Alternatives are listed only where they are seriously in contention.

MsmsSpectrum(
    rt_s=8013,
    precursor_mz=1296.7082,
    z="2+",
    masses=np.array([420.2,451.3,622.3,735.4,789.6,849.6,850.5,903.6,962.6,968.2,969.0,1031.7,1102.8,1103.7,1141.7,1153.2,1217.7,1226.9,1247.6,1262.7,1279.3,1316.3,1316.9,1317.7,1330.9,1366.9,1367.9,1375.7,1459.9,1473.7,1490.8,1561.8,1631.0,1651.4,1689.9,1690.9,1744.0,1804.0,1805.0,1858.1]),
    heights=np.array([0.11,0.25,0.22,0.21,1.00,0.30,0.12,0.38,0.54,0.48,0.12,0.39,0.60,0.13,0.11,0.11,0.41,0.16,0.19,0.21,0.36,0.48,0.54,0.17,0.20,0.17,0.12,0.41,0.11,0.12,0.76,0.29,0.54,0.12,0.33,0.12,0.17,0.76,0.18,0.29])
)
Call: (tmtpro)-DMALNIGNEIDAQNPQIK(tmtpro)
How sure: very strong, 99%
Competing matches: none close
Mods: a TMTpro tag on the N-terminus and a TMTpro tag on K18; Molecular formula: C99[13C]14H188N26[15N]4O36S; Precursor error: +5.6 ppm; Cleavages seen: 13 of 17; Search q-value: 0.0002; Species: Homo sapiens; Residues whose order the peaks leave open: M2-A3, G7-N8, P15-I17
Assignments: 420.2 = b1, 451.3 = y1, 622.3 = b3, 735.4 = b4, 789.6 = y4, 849.6 = b5, 850.5 = b5+i, 903.6 = y5, 962.6 = b6, 1031.7 = y6, 1102.8 = y7, 1103.7 = y7+i, 1217.7 = y8, 1262.7 = b9, 1330.9 = y9, 1375.7 = b10, 1459.9 = y10, 1473.7 = b11-17, 1490.8 = b11, 1561.8 = b12, 1631.0 = y12, 1689.9 = b13, 1690.9 = b13+i, 1744.0 = y13, 1804.0 = b14, 1805.0 = b14+i, 1858.1 = y14

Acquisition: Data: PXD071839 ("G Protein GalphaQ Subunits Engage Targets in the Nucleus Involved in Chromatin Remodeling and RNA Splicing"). Species of origin: Homo sapiens. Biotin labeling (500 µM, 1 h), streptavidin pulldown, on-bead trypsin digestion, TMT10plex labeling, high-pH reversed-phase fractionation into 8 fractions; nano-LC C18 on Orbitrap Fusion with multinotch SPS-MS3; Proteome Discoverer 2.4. The sample: strain: HEK293A; material: cells; extract: streptavidin pulldown of biotinylated proteins; multiplexed conditions: Galphaq(Q209L)-TurboID, Galphaq(wild type)-TurboID, TurboID-CaaX control. The enzyme used for digestion was trypsin. Instrument: Orbitrap Fusion; fragmentation: CID. MS2 resolution: low (0.5 m/z tolerance).